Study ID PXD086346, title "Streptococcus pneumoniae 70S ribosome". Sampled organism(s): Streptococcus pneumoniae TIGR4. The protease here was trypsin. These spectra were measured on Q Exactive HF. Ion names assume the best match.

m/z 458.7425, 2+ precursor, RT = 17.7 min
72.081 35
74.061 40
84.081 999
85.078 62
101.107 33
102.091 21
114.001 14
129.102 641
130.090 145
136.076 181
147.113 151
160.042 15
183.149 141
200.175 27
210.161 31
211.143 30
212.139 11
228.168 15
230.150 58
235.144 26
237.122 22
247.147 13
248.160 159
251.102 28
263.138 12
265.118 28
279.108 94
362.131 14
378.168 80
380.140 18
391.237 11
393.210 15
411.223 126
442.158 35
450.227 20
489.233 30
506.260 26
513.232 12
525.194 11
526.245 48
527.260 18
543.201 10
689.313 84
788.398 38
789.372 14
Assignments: 147.113: y1 +K | 248.160: y2 +T | 411.223: y3 +Y | 526.245: y4 +D | 689.313: y5 +Y | 228.168: b2 +KV | 391.237: b3 +Y | 506.260: b4 +D | 129.102: y1-18 | 230.150: y2-18 | 393.210: y3-18 | 210.161: b2-18 | 211.143: b2-17 | 489.233: b4-17 | 101.107: a1 | 200.175: a2 | 450.227: parent-17^2 | 378.168: VYD internal | 442.158: YDY internal | 72.081: V immonium | 74.061: T immonium | 84.081: K-17 immonium | 136.076: Y immonium
Hits:
- KVYDYTK: very strong
Modified residues: none | Molecular formula: C43H65N9O13 | Calculated monoisotopic mass: 915.4702 Da | Precursor mass error: +0.3 ppm | Bond coverage: 5 of 6 | From protein: Enolase (eno, Q97QS2) | Residues: 254-260 | Species: Streptococcus pneumoniae | Observed mass: 915.470 Da | Stretches of unproven order: K1-V2